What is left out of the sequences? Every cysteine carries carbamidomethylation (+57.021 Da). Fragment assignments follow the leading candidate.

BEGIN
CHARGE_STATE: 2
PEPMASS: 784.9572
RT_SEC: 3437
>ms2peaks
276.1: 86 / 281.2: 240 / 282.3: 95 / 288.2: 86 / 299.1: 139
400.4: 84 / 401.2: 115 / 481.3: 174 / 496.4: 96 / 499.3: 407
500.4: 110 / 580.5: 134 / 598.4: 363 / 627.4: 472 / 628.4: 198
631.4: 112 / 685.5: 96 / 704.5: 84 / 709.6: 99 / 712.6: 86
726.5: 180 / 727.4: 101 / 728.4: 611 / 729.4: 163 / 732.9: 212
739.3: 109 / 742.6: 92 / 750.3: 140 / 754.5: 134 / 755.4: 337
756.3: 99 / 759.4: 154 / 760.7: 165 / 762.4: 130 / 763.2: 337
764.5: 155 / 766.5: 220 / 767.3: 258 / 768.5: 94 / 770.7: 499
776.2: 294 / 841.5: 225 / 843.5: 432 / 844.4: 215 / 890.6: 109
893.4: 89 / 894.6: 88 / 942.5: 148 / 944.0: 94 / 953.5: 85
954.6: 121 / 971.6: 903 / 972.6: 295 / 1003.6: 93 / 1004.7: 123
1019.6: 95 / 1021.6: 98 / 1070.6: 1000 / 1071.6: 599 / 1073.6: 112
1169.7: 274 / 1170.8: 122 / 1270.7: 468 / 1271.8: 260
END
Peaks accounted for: 281.2 is b3-H2O, 288.2 is y2, 299.1 is b3, 400.4 is b4, 401.2 is y3, 481.3 is b5-H2O, 499.3 is b5, 500.4 is b5 M+1, 598.4 is b6, 627.4 is y5, 628.4 is y5 M+1, 726.5 is b7, 727.4 is b7 M+1, 728.4 is y6, 729.4 is y6 M+1, 776.2 is p-H2O++, 841.5 is b8, 843.5 is y7, 844.4 is y7 M+1, 942.5 is b9, 953.5 is y8-H2O, 971.6 is y8, 972.6 is y8 M+1, 1021.6 is b10-H2O, 1070.6 is y9, 1071.6 is y9 M+1, 1169.7 is y10, 1170.8 is y10 M+1, 1270.7 is y11, 1271.8 is y11 M+1
Best candidate: GKITVVQDTPEILR
Posterior probability: 99%
Lower-ranked matches: -
PTMs: none
Mass error: +4.1 ppm
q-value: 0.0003
Protein: Nebulin (Neb, A0A571BF58)
Observed mass: 1567.900 Da
Stretches of unproven order: G1-I3, P10-E11, L13-R14

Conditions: The sample was taken from Mus musculus. Protein cleavage by trypsin. The instrument in this experiment was LTQ Orbitrap Elite; ions were fragmented by CID. Fragments were measured at unit resolution, so match them within 0.5 m/z.